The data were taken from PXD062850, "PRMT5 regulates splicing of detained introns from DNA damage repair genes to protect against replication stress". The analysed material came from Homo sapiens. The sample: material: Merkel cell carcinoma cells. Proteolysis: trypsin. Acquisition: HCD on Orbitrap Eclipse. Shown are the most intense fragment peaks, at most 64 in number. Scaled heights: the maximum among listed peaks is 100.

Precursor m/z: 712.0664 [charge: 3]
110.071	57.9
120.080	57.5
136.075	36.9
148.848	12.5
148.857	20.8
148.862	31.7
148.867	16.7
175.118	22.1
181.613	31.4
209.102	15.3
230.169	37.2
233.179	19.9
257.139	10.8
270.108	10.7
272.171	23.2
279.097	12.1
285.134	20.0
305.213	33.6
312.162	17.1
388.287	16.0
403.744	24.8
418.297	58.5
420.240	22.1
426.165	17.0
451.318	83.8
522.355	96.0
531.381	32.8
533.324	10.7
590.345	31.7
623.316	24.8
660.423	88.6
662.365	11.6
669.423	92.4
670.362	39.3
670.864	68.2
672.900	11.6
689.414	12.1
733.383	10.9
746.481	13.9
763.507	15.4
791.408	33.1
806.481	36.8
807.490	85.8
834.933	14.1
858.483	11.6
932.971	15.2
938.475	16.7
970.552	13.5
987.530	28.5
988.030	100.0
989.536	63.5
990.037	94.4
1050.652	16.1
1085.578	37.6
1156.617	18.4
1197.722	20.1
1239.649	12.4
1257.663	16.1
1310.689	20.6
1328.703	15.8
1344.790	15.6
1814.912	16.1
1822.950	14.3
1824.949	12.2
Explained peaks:
m/z 451.318: y1 +K(tmtpro)
m/z 522.355: y2 +A
m/z 669.423: y3 +F
m/z 806.481: y4 +H
m/z 403.744: y4++
m/z 418.297: b1 +(tmtpro)-L
m/z 531.381: b2 +L
m/z 660.423: b3 +E
m/z 807.490: b4 +F
m/z 970.552: b5 +Y
m/z 1085.578: b6 +D
m/z 1156.617: b7 +A
m/z 1257.663: b8 +T
m/z 1328.703: b9 +A
m/z 733.383: b10++ +H
m/z 1239.649: b8-H2O
m/z 1310.689: b9-H2O
m/z 209.102: internal-AH
m/z 257.139: internal-HF-CO
m/z 279.097: internal-YD
m/z 285.134: internal-HF
m/z 426.165: internal-FYD
m/z 110.071: immonium H
m/z 120.080: immonium F
m/z 136.075: immonium Y
m/z 305.213: intact tag
Best hit: (tmtpro)-LLEFYDATAHFAK(tmtpro)
Assignment confidence: near certain, 99%
Modified residues: a TMTpro tag on the N-terminus and a TMTpro tag on K13
Molecular formula: C89[13C]14H154N18[15N]4O26
Calculated mass: 2133.1756 Da
Matched intensity: 50%
Protein: Conserved oligomeric Golgi complex subunit 7 (COG7, P83436)
Position in protein: 314-326
Neutral mass: 2133.177 Da